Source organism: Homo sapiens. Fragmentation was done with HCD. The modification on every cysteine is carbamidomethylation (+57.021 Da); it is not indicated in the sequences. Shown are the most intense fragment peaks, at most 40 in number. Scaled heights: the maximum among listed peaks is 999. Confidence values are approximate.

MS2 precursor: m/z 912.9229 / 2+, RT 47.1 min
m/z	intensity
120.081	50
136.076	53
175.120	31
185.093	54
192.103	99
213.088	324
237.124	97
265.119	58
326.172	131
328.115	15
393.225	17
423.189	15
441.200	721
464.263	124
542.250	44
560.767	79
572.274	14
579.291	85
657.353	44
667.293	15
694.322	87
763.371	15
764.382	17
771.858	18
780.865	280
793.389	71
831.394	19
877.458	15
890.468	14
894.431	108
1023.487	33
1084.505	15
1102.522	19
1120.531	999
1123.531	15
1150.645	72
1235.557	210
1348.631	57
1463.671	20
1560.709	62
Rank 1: YTPDLDPETVDDAFAR
Confidence: 99%
Mods: none
Chemical formula: C80H117N19O30
Share of listed intensity explained: 92%
Protein match: 72 kDa type IV collagenase (MMP2, P08253)
Protein's organism: Homo sapiens
Observed mass: 1823.831 Da
Order not shown by the fragments: F14-A15
Interpreted peaks:
- imm(F), 120.081
- imm(Y), 136.076
- y(1), 175.120
- PD-CO internal, 185.093
- PD internal, 213.088
- a(2), 237.124
- b(2), 265.119
- PDL internal, 326.172
- y(3), 393.225
- PDLD internal, 441.200
- y(4), 464.263
- PETVD internal, 542.250
- y(10)(2+), 560.767
- b(5)-H2O, 572.274
- y(5), 579.291
- PDLDPE internal, 667.293
- y(6), 694.322
- y(14)-H2O(2+), 771.858
- y(14)(2+), 780.865
- y(7), 793.389
- y(15)(2+), 831.394
- y(8), 894.431
- y(9), 1023.487
- y(10)-H2O, 1102.522
- y(10), 1120.531
- y(11), 1235.557
- y(12), 1348.631
- y(13), 1463.671
- y(14), 1560.709